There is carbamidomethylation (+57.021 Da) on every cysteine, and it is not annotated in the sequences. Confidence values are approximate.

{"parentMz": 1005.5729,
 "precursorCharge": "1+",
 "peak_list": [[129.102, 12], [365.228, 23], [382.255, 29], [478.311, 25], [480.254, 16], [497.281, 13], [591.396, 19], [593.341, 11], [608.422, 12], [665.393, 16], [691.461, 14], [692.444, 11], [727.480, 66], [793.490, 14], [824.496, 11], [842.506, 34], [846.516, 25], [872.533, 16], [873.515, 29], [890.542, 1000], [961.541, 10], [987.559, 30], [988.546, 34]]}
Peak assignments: {"665.393": "y5", "793.490": "y6", "890.542": "y7", "497.281": "b4", "824.496": "b7", "872.533": "y7-H2O", "873.515": "y7-NH3", "480.254": "b4-NH3", "593.341": "b5-NH3", "987.559": "p-H2O", "988.546": "p-NH3", "382.255": "internal PKR", "608.422": "internal PKRII"}
Candidate sequences:
  DPKRIITY - almost certain, 99%
Formula: C46H76N12O13; Bond coverage: 5 of 7; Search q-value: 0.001; Observed mass: 1004.566 Da

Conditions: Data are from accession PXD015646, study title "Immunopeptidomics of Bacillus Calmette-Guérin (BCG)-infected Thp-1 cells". Sample conditions: organism: Homo sapiens infected with Mycobacterium bovis BCG; strain: THP-1; material: macrophage-like cells (PMA-differentiated); treatment: infection with BCG-GFP; extract: HLA class I-bound peptides (W6/32 immunoprecipitation); fraction: pooled even HPLC fractions. No enzymatic digestion preceded the measurement of these peptides. Instrument: Orbitrap Fusion Lumos.